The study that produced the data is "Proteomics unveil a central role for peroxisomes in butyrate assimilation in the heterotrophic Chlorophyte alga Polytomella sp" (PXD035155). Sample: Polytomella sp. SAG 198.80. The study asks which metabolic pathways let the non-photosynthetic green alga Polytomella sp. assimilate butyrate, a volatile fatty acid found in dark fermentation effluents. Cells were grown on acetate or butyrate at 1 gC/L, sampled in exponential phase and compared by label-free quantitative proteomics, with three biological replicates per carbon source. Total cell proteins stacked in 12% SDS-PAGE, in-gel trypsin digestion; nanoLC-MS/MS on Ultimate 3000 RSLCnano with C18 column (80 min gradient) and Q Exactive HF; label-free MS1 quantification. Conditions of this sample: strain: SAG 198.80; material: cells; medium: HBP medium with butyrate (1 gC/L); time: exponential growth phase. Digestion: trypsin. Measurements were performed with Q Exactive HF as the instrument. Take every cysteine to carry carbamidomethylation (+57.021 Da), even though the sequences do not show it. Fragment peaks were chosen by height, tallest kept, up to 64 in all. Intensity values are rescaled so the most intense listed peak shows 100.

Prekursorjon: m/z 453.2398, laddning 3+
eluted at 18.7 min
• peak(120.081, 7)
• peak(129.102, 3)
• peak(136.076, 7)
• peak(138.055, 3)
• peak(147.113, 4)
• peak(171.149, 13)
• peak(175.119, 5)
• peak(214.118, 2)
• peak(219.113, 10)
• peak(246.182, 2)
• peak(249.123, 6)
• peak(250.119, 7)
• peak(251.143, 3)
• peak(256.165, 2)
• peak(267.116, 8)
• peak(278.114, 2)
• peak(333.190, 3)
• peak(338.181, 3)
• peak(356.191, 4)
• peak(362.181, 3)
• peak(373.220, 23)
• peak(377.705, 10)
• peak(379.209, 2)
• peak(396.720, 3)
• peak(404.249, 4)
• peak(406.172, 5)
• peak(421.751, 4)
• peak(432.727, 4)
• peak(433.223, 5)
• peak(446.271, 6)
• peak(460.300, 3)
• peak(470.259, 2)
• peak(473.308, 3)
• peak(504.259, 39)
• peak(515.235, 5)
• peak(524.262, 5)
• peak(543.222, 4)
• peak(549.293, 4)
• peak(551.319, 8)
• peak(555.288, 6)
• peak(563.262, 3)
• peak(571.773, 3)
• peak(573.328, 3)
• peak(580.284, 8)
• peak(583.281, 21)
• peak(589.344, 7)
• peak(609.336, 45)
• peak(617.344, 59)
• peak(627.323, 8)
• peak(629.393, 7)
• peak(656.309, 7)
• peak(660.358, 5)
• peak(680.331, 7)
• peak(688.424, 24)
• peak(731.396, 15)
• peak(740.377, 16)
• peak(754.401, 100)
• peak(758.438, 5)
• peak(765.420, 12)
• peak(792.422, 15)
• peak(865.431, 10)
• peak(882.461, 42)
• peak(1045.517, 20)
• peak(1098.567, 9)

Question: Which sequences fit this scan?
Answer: {"VVNYQHLMPTR": "99%"}

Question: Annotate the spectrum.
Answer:
immonium Y 136.076
a2 171.149
y1 175.119
VN internal 214.118
NY-CO internal 250.119
NY internal 278.114
y3-NH3 356.191
b6-H2O^2 362.181
y3 373.220
y6^2 377.705
QHL internal 379.209
NYQ internal 406.172
y7-H2O^2 432.727
y7-NH3^2 433.223
y4 504.259
y9-NH3^2 571.773
y9^2 580.284
y5 617.344
y6 754.401
y7-NH3 865.431
y7 882.461
y8 1045.517

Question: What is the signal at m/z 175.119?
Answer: m/z 175.119 corresponds to y1, i.e. the last residue (R), charge 1+.

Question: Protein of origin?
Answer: 60S ribosomal protein L27 (PPAR00522_LOCUS6452, A0A7S0YD97, Polytomella parva), residues 73 to 83.

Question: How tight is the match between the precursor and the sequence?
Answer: The m/z should be 453.2397 in theory, so the error is +0.2 ppm.

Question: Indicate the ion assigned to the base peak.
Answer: Assignment for m/z 754.401: y6, i.e. the last 6 residues (HLMPTR), charge 1+.